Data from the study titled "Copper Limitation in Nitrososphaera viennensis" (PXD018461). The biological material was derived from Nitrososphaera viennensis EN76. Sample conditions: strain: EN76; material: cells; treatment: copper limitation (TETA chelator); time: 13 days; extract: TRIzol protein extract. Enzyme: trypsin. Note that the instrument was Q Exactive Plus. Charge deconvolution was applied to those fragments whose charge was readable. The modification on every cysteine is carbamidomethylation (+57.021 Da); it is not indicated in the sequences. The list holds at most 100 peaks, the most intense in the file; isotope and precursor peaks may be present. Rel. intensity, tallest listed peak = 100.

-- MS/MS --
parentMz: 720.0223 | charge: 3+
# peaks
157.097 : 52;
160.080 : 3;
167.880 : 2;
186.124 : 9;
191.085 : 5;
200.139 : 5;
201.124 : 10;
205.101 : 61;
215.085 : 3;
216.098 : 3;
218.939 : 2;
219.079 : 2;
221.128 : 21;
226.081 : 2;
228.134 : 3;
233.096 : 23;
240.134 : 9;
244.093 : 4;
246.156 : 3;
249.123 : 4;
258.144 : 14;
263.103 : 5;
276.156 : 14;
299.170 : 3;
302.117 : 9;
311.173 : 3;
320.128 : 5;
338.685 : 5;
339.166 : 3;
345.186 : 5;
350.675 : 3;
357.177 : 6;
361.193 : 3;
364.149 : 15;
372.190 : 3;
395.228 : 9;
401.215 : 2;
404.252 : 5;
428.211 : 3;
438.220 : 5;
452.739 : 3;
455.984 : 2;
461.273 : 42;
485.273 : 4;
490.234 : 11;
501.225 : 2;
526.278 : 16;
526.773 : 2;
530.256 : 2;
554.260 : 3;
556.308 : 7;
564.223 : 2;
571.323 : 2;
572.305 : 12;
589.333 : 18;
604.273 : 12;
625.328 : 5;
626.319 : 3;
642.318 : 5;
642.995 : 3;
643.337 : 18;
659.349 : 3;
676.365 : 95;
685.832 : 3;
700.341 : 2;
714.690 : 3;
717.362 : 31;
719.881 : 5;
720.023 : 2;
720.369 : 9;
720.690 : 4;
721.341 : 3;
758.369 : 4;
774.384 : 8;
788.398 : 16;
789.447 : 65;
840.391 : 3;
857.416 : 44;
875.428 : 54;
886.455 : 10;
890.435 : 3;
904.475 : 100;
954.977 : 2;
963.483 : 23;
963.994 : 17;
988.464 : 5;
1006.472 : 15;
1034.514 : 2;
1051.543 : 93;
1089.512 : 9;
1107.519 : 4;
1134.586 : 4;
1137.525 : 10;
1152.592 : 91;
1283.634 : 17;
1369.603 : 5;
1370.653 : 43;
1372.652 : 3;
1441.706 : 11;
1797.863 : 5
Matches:
  TMKENLASMTFDLSQGKEK (high, 99%)
Mods: none | Formula: C91H152N24O32S2 | Monoisotopic mass: 2157.0446 Da | Intensity explained: 86% | Bonds covered: 16 of 18 | Precursor neutral mass: 2157.045 Da
Marked peaks: 276.156 (y2 +EK), 404.252 (y3 +K), 461.273 (y4 +G), 589.333 (y5 +Q), 676.365 (y6 +S), 338.685 (y6^2), 789.447 (y7 +L), 395.228 (y7^2), 904.475 (y8 +D), 452.739 (y8^2), 1051.543 (y9 +F), 526.278 (y9^2), 1152.592 (y10 +T), 1283.634 (y11 +M), 642.318 (y11^2), 1370.653 (y12 +S), 685.832 (y12^2), 1441.706 (y13 +A), 1797.863 (y16 +ENL), 963.483 (y17^2 +K), 233.096 (b2 +TM), 361.193 (b3 +K), 490.234 (b4 +E), 604.273 (b5 +N), 717.362 (b6 +L), 788.398 (b7 +A), 875.428 (b8 +S), 438.220 (b8^2), 1006.472 (b9 +M), 1107.519 (b10 +T), 554.260 (b10^2), 1369.603 (b12 +FD), 258.144 (y2-H2O), 571.323 (y5-H2O), 572.305 (y5-NH3), 886.455 (y8-H2O), 1034.514 (y9-NH3), 1134.586 (y10-H2O), 890.435 (y16-H2O^2), 954.977 (y17-NH3^2), 215.085 (b2-H2O), 700.341 (b6-NH3), 350.675 (b6-NH3^2), 857.416 (b8-H2O), 988.464 (b9-H2O), 1089.512 (b10-H2O), 840.391 (b15-H2O^2), 205.101 (a2), 720.023 (precursor^3), 186.124 (int(GK)), 191.085 (int(SM-CO)), 200.139 (int(NL-CO)), 201.124 (int(LS)), 216.098 (int(SQ)), 219.079 (int(SM)), 221.128 (int(TF-CO)), 226.081 (int(EN-H2O)), 228.134 (int(NL)), 244.093 (int(EN)), 249.123 (int(TF)), 263.103 (int(FD)), 299.170 (int(NLA)), 302.117 (int(SMT-H2O)), 320.128 (int(SMT)), 339.166 (int(ENL-H2O)), 357.177 (int(ENL)), 364.149 (int(TFD)), 372.190 (int(KEN)), 401.215 (int(SQGK)), 428.211 (int(ENLA)), 485.273 (int(KENL))